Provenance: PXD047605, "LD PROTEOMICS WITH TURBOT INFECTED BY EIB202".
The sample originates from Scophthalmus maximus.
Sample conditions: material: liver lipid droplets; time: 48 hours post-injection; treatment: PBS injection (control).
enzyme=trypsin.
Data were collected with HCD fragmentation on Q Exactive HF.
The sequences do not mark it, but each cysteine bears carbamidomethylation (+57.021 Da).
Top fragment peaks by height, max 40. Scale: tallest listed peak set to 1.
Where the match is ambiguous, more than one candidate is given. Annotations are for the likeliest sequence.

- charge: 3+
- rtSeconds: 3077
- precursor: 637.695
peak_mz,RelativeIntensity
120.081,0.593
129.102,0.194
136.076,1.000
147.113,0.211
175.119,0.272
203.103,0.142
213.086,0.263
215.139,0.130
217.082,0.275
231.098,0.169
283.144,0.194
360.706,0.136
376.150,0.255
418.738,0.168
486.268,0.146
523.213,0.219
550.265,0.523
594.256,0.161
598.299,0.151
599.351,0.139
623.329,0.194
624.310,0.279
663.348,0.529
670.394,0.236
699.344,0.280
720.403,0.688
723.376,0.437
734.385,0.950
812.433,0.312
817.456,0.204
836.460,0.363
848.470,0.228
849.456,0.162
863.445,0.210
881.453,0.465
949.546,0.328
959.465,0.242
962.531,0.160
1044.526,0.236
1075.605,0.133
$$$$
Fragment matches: 147.113 = y1, 720.403 = y6, 360.706 = y6++, 849.456 = y7, 962.531 = y8, 1075.605 = y9, 624.310 = b5, 723.376 = b6, 836.460 = b7, 418.738 = b7++, 949.546 = b8, 129.102 = y1-H2O
Putative IDs:
#1 (+42.01)-ARPEQVLLLEPPHELK [0.90]
Mods: acetylation on the N-terminus; Monoisotopic mass: 1910.0625 Da; Bond coverage: 7 of 15
Probably mixed in: ETYFAILM(+15.99)DR, charge 2, m/z 637.81; its peaks: 175.119 = y1, 231.098 = b2, 550.265 = y4, 663.348 = y5, 734.385 = y6, 881.453 = y7